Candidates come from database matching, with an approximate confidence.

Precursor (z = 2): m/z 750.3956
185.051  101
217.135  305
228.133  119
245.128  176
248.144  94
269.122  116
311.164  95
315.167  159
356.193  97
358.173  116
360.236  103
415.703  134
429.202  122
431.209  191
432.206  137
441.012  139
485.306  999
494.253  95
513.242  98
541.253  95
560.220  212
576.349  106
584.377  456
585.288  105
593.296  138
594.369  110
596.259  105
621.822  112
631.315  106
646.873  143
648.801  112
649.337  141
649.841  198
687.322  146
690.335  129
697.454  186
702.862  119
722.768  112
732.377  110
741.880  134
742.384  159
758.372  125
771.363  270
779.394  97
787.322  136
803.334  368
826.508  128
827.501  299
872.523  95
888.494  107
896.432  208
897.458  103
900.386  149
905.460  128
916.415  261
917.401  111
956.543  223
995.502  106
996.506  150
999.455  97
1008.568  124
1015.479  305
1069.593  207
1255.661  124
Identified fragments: 485.306 [y4], 584.377 [y5], 697.454 [y6], 826.508 [y7], 1069.593 [y9], 1255.661 [y10], 245.128 [b2], 431.209 [b3], 803.334 [b6], 916.415 [b7], 1015.479 [b8], 217.135 [a2], 741.880 [precursor-NH3++], 742.384 [precursor-NH3++ M+1]
Peptide: PFWNEEIVPQIK, very high, 99%
Mods: none
Matched intensity: 38%
Bonds covered: 6 of 11
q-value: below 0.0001
Observed mass: 1498.777 Da
Peptide ends: one end was not made by the enzyme
Order taken from the database: P1-F2, N4-E5, P9-K12

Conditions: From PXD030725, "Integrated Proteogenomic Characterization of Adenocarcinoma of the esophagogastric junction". Sample organism: Homo sapiens. The sample: material: esophagogastric junction tissue. Enzyme used for proteolysis: trypsin. These spectra were measured on autoflex.